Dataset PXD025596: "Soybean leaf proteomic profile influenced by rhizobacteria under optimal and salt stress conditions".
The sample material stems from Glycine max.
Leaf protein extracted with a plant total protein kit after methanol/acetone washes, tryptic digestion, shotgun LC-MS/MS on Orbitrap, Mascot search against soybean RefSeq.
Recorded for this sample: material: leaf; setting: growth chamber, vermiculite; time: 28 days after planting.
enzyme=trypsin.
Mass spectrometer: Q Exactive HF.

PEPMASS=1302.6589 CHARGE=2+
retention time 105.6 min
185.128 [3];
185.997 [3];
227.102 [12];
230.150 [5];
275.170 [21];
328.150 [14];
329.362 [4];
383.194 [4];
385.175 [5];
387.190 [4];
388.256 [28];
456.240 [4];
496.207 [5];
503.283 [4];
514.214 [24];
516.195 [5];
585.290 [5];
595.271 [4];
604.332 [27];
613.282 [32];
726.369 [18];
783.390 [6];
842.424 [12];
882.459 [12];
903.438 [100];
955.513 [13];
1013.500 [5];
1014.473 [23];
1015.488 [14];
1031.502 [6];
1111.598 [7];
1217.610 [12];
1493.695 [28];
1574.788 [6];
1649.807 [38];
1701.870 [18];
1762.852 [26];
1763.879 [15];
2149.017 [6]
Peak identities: internal-PE = 227.102; b2 = 230.150; y3 = 275.170; internal-PET = 328.150; internal-TGEV = 387.190; y4 = 388.256; b4 = 456.240; y5 = 503.283; internal-PETGE = 514.214; internal-PSDTD = 516.195; y6 = 604.332; internal-PETGEV = 613.282; b8 = 842.424; y9 = 903.438; b9 = 955.513; y10-H2O = 1013.500; y10-NH3 = 1014.473; y20-H2O^2+ = 1015.488; y10 = 1031.502; b11 = 1111.598; y12 = 1217.610; y14 = 1493.695; y15-H2O = 1574.788; y16 = 1649.807; b16 = 1701.870
Peptide matches:
1. TKPETGEVIGVFESVQPSDTDLGAK (99%)
Modifications: none | Chemical formula: C113H182N28O42 | Monoisotopic mass: 2603.2966 Da | Precursor mass error: +2.5 ppm | Share of listed intensity explained: 80% | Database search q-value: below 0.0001 | Neutral mass: 2603.303 Da | Residues the ladder does not order: T1-K2, P3-E4, T5-V8, G10-V11, F12-E13, S14-V15, P17-D19, G23-K25